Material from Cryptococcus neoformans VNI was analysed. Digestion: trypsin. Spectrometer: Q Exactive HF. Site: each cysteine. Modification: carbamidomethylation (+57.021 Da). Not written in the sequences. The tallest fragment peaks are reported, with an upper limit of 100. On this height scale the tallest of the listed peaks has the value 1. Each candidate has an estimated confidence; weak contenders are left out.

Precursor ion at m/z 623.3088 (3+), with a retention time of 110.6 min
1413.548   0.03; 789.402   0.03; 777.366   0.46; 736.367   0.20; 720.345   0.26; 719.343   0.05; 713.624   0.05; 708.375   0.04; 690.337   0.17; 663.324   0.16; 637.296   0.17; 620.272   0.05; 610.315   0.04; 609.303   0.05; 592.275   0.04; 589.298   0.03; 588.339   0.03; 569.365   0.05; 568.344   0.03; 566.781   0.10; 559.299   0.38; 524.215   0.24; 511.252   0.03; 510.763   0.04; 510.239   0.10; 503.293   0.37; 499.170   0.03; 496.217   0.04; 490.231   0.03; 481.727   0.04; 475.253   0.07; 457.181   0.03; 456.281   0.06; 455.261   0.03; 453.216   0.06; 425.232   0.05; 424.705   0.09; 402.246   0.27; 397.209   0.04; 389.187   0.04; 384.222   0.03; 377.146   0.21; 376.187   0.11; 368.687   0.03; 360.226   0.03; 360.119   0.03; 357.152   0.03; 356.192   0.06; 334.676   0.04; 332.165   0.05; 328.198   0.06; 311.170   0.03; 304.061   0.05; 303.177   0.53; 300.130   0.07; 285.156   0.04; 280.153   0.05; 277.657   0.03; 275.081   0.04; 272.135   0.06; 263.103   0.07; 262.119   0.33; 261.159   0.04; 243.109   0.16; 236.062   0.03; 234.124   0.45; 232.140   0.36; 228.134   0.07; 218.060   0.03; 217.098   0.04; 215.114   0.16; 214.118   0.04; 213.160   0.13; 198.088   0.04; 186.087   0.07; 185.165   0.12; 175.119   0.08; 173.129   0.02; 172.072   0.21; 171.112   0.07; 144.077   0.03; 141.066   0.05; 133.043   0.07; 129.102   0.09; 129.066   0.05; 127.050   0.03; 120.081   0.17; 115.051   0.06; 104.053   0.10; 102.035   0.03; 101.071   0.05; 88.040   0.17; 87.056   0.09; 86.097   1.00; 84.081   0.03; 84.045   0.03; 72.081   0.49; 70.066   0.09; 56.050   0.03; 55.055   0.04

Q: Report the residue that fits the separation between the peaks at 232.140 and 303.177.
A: Peak-to-peak difference 71.037; matches alanine (A), residue mass 71.037.

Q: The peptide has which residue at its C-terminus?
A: Arginine, i.e. R.

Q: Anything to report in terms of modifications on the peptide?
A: Negative.

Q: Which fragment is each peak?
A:
y1: 175.119
y2: 232.140
y3: 303.177
y4: 402.246
y5: 503.293
y6: 663.324
y6²⁺: 332.165
y7: 720.345
y8: 777.366
y8²⁺: 389.187
y9²⁺: 424.705
y10²⁺: 453.216
y11²⁺: 481.727
y12²⁺: 510.239
y13²⁺: 566.781
b2: 262.119
b3: 377.146
b4: 524.215
b5: 637.296
b6: 736.367
y2-NH3: 215.114
b3-NH3: 360.119
b5-NH3: 620.272
b6-NH3: 719.343
a1: 87.056
a2: 234.124
a4: 496.217
a5: 609.303
a6: 708.375
GA-CO internal: 101.071
GG internal: 115.051
GA internal: 129.066
LG internal: 171.112
GGG internal: 172.072
IV-CO internal: 185.165
GGA internal: 186.087
IV internal: 213.160
GC internal: 218.060
LGG internal: 228.134
GGGA internal: 243.109
FI internal: 261.159
FD internal: 263.103
GGC internal: 275.081
LGGG internal: 285.156
FIV internal: 360.226
DFI internal: 376.187
DFIV internal: 475.253
imm V: 72.081
imm L/I: 86.097
imm D: 88.040
imm F: 120.081
imm C(cam): 133.043

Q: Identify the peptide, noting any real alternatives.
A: NFDFIVLGGGAGGCTVAGR
P(correct): 99%
Another precursor seems to contribute: IKLDVPLADNVMPTWR, 3+, precursor 623.34. Ions: y4 559.299, b5 569.365, y5 690.337, y6 789.402